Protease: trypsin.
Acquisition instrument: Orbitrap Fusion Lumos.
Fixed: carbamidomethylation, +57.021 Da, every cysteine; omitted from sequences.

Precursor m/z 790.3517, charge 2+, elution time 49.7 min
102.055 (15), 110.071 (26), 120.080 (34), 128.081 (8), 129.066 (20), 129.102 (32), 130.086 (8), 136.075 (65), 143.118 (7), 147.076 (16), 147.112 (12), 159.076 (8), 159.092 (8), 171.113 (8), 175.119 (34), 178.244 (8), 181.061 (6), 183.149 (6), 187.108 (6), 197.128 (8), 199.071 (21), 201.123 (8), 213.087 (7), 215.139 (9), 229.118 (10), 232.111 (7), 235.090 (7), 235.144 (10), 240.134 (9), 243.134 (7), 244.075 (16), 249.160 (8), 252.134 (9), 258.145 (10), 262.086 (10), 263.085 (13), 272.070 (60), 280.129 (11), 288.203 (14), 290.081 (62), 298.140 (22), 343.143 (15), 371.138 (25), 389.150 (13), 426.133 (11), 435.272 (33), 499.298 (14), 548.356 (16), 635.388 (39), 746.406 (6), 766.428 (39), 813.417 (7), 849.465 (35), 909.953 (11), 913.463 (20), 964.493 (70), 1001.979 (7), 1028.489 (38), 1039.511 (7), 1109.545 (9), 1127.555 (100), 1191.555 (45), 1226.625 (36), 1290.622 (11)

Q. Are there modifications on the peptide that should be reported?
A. Yes, list oxidation on M6.

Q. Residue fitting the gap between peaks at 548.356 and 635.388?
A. The separation is 87.032, consistent with serine (S) at residue mass 87.032.

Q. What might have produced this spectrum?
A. ECVYDM[Oxidation]MSIFLR (0.98)

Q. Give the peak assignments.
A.
y1 +R: 175.119
y2 +L: 288.203
y3 +F: 435.272
y4 +I: 548.356
y5 +S: 635.388
y6 +M: 766.428
y7 +M[Oxidation]: 913.463
y8 +D: 1028.489
y9 +Y: 1191.555
y10 +V: 1290.622
b2 +EC: 290.081
b3 +V: 389.150
y7-CH4SO: 849.465
y8-CH4SO: 964.493
y9-CH4SO: 1127.555
y10-CH4SO: 1226.625
b2-H2O: 272.070
b3-H2O: 371.138
a1: 102.055
a2: 262.086
int SI: 201.123
int YDM[Oxidation]: 426.133
imm. F: 120.080
imm. Y: 136.075

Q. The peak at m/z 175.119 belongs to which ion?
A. The ion at m/z 175.119 is y1, corresponding to the last residue (R), charge 1+.

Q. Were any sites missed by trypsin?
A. No, none.